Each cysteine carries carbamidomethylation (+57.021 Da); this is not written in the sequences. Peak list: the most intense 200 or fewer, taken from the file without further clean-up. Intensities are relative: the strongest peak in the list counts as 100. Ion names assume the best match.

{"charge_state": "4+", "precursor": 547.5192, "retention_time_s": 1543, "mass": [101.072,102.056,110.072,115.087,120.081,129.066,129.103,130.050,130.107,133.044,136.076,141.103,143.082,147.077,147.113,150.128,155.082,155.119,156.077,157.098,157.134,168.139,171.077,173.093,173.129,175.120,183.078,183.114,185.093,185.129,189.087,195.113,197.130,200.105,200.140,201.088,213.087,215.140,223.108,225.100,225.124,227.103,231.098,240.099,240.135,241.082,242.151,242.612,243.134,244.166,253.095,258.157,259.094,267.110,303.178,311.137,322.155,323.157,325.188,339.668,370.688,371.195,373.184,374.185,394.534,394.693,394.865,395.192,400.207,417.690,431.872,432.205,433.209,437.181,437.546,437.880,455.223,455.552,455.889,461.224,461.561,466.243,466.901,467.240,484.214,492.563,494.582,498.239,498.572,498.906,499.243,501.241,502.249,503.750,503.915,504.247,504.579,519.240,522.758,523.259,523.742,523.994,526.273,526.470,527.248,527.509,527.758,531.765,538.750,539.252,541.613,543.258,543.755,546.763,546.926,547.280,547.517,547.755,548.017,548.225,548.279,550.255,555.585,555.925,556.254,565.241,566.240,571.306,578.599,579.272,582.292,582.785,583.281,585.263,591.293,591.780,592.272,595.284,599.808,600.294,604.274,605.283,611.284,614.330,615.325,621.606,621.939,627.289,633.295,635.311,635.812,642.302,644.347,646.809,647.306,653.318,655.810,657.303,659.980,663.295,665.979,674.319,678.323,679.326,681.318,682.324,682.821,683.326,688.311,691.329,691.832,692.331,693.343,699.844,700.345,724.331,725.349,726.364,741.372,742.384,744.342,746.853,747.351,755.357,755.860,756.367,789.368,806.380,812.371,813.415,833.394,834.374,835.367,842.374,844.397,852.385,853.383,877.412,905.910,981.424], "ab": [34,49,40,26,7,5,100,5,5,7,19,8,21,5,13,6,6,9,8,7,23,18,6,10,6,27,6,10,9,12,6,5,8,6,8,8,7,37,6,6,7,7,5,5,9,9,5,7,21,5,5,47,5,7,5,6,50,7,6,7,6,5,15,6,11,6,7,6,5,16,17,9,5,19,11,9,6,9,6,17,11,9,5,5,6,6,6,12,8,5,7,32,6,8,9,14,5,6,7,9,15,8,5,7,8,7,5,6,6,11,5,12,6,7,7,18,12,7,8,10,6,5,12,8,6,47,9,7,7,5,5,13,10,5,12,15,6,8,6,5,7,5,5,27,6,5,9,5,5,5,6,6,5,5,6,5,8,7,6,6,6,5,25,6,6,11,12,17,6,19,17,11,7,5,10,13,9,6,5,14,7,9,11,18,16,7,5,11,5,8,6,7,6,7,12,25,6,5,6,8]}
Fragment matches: 101.072 -> imm. Q, 102.056 -> imm. E, 110.072 -> imm. H, 175.120 -> y1+, 183.114 -> b2-NH3+, 200.140 -> b2+, 258.157 -> y2-CH4SO+, 322.155 -> y2+, 323.157 -> y2+ iso1, 339.668 -> y5++, 373.184 -> y3-CH4SO+, 374.185 -> y3-CH4SO+ iso1, 394.534 -> b10+++, 394.693 -> y6-H2O++, 394.865 -> b10+++ iso1, 395.192 -> y6-H2O++ iso1, 437.181 -> y3+, 437.546 -> b11+++, 437.880 -> b11+++ iso1, 461.224 -> b12+++, 461.561 -> b12+++ iso1, 501.241 -> y4-CH4SO+, 503.915 -> b13+++, 504.247 -> b13+++ iso1, 504.579 -> b13+++ iso2, 522.758 -> b9++, 541.613 -> b14+++, 543.258 -> precursor-NH3++++, 547.517 -> precursor++++, 565.241 -> y4+, 566.240 -> y4+ iso1, 571.306 -> b5+, 582.292 -> b10-H2O++, 582.785 -> b10-NH3++, 591.293 -> b10++, 646.809 -> b11-H2O++, 647.306 -> b11-NH3++, 655.810 -> b11++, 663.295 -> y16+++, 678.323 -> y5+, 679.326 -> y5+ iso1, 682.324 -> b12-H2O++, 682.821 -> b12-NH3++, 683.326 -> b6-NH3+, 691.329 -> b12++, 691.832 -> b12++ iso1, 692.331 -> b12++ iso2, 700.345 -> b6+, 742.384 -> y6-CH4SO+, 744.342 -> y12++, 746.853 -> b13-NH3++, 747.351 -> b13-NH3++ iso1, 755.357 -> b13++, 755.860 -> b13++ iso1, 756.367 -> b13++ iso2, 789.368 -> y6-NH3+, 806.380 -> y6+, 813.415 -> y7-CH4SO+, 877.412 -> y7+
Sequences that fit:
* KALEEETKN(deam)HEAQIQDM(ox)R 0.95
PTMs: deamidation on N9 and oxidation on M17
Calculated mass: 2186.0274 Da
Mass error: +9.3 ppm
From protein: Myosin-10 (MYH10, P35580)
Protein positions: 1181-1198
Observed mass: 2186.048 Da
Order not fixed by the main ion series: K1-A2, L3-E5, T7-N9

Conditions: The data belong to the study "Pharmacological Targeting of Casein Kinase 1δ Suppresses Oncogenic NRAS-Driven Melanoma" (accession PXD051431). Sample organism: Homo sapiens. Experimental condition: strain: SK-MEL-103; material: cells; treatment: bait: FLAG-S-NRAS Q61R; extract: tandem affinity purification (anti-FLAG then S-protein). The digesting enzyme was trypsin. Instrument: Q Exactive, HCD.